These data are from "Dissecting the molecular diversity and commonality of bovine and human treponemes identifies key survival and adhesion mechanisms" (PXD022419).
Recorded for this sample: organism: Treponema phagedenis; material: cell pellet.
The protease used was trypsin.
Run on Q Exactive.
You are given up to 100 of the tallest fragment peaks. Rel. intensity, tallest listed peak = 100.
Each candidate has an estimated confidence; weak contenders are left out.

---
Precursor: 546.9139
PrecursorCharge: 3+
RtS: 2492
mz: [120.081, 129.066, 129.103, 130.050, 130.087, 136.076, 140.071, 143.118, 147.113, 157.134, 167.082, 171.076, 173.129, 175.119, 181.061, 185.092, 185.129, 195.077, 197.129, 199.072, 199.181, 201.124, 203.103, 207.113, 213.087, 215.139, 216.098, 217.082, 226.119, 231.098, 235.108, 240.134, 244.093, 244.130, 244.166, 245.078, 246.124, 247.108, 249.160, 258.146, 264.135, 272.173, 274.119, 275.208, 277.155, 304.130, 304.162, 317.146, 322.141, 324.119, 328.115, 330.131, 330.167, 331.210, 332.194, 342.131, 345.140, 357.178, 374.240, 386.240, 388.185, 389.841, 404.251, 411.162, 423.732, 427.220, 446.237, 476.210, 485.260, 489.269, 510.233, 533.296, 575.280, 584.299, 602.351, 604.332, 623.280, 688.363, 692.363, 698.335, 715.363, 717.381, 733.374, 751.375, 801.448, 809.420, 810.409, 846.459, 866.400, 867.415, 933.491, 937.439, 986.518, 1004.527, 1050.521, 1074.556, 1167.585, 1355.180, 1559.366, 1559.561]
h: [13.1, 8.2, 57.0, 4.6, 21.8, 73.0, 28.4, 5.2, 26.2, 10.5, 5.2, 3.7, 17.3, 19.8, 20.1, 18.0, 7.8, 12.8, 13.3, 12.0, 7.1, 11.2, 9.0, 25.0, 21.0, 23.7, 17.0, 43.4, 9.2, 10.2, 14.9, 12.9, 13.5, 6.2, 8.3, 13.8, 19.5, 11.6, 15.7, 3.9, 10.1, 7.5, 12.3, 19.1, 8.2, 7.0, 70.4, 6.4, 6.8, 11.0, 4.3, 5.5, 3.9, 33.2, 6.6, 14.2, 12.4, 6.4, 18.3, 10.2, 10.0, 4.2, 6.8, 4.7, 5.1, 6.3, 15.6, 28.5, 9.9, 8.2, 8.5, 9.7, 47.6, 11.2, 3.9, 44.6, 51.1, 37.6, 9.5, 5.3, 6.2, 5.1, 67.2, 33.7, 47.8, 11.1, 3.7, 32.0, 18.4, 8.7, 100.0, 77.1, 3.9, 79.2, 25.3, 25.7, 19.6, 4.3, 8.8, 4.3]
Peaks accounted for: 937.439 -> y8, 304.162 -> y2, 623.280 -> y5, 217.082 -> a2, 751.375 -> y6, 476.210 -> y4, 1050.521 -> y9, 175.119 -> y1, 866.400 -> y7, 245.078 -> b2, 120.081 -> imm(F), 345.140 -> int ETN, 357.178 -> int NEI, 328.115 -> b3-H2O
Leading candidate: DETNEIADKFGDER [confident]
PTMs: none; Chemical formula: C67H103N19O29; Precursor mass error: +1.8 ppm; Matched intensity: 22%; Bond coverage: 9 of 13; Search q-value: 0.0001; Measured neutral mass: 1637.720 Da; Order not fixed by the main ion series: D1-E2, T3-E5, G11-D12
Likely interfering peptide: ETEIYASLEAEEKK (3+, m/z 547.27): 147.113 -> y1, 231.098 -> b2, 275.208 -> y2, 404.251 -> y3, 533.296 -> y4, 604.332 -> y5, 733.374 -> y6, 846.459 -> y7, 933.491 -> y8, 1004.527 -> y9, 1167.585 -> y10